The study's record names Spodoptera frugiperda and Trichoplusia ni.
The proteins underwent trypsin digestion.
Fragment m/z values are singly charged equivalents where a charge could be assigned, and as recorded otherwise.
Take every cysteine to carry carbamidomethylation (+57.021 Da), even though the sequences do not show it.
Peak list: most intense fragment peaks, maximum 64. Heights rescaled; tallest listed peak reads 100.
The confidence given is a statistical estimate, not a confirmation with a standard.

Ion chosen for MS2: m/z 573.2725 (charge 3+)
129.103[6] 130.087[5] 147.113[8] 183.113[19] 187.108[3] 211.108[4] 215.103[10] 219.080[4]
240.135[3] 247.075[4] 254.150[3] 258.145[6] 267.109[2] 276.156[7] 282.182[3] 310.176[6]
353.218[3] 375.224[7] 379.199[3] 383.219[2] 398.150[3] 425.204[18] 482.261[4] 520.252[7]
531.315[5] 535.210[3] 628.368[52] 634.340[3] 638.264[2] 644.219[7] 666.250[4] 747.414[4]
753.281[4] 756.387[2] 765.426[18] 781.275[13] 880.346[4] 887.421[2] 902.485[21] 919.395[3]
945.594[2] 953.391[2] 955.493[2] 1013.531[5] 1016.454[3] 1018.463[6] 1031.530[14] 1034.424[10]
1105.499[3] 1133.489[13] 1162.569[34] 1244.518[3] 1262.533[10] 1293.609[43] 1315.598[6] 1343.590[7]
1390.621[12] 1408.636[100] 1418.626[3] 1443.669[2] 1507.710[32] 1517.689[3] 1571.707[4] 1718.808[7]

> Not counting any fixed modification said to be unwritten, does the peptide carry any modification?
Yes, the peptide carries cyclisation to pyroglutamate on the N-terminus.

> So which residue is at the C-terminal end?
Lysine (K).

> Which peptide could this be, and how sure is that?
(pyro)-QVVDMMEHHPGVVEK
P(correct): 99%

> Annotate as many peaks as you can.
y1	147.113
y2	276.156
y3	375.224
y5	531.315
y6	628.368
y7	765.426
y7^2+	383.219
y8	902.485
y9	1031.530
y10	1162.569
y11	1293.609
y12	1408.636
y13	1507.710
b2	211.108
b3	310.176
b4	425.204
b8	953.391
b11	1244.518
b12	1343.590
b14	1571.707
y1-18	129.103
y1-17	130.087
y2-18	258.145
y7-18	747.414
y12-18	1390.621
a2	183.113
a3	282.182
a12	1315.598
internal-VD-28	187.108
internal-VD	215.103
internal-DM-28	219.080
internal-DM	247.075
internal-PGV	254.150
internal-EH	267.109
internal-PGVV	353.218
internal-MEH	398.150
internal-PGVVE	482.261
internal-MEHH	535.210

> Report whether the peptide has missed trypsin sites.
No.

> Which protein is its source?
Serine protease K12H4.7 (LOC113496074, A0A7E5VRR0, Trichoplusia ni), residues 237 to 251.

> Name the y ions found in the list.
y1, y2, y3, y5, y6, y7, y8, y9, y10, y11, y12 and y13.

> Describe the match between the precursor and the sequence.
A theoretical m/z of 573.2727 puts the error at -0.4 ppm.